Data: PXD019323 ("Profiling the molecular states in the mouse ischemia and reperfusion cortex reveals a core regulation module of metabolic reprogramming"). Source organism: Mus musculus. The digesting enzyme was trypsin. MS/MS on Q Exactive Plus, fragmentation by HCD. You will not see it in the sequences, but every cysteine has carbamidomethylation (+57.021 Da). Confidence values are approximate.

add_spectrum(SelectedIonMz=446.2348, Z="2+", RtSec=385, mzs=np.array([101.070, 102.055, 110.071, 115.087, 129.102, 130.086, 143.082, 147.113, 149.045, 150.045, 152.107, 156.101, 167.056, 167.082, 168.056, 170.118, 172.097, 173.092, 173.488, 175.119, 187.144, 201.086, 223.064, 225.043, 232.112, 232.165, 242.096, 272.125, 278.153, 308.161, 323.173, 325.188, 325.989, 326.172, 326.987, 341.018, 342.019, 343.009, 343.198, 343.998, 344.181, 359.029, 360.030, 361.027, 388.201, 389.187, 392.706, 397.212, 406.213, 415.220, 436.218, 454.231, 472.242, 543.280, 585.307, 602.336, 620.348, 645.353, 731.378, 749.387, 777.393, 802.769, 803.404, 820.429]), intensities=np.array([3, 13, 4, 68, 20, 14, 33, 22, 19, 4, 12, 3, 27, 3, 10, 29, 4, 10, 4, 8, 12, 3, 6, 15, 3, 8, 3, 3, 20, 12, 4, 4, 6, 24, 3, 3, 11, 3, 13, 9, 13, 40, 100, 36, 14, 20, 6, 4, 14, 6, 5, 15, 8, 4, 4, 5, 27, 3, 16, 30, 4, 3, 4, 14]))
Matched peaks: 147.113 (y1), 278.153 (y2), 406.213 (y3), 620.348 (y4), 749.387 (y5), 820.429 (y6), 143.082 (b2), 272.125 (b3), 129.102 (y1-H2O), 130.086 (y1-NH3), 388.201 (y3-H2O), 389.187 (y3-NH3), 602.336 (y4-H2O), 731.378 (y5-H2O), 803.404 (y6-NH3), 115.087 (a2), 397.212 (int(AEK[hydroxyisobutyryl]-H2O)), 415.220 (int(AEK[hydroxyisobutyryl])), 454.231 (int(EK[hydroxyisobutyryl]Q-H2O)), 472.242 (int(EK[hydroxyisobutyryl]Q)), 543.280 (int(AEK[hydroxyisobutyryl]Q)), 101.070 (immonium Q), 102.055 (immonium E)
Peptide call: AAEK[hydroxyisobutyryl]QMK (0.90)
Molecular formula: C37H66N10O13S; Calculated monoisotopic mass: 890.4532 Da; Matched intensity: 43%; Bond coverage: 6 of 6; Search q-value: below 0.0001; From protein: Calreticulin (Calr, P14211); Position in protein: 352-358; Order not fixed by the main ion series: none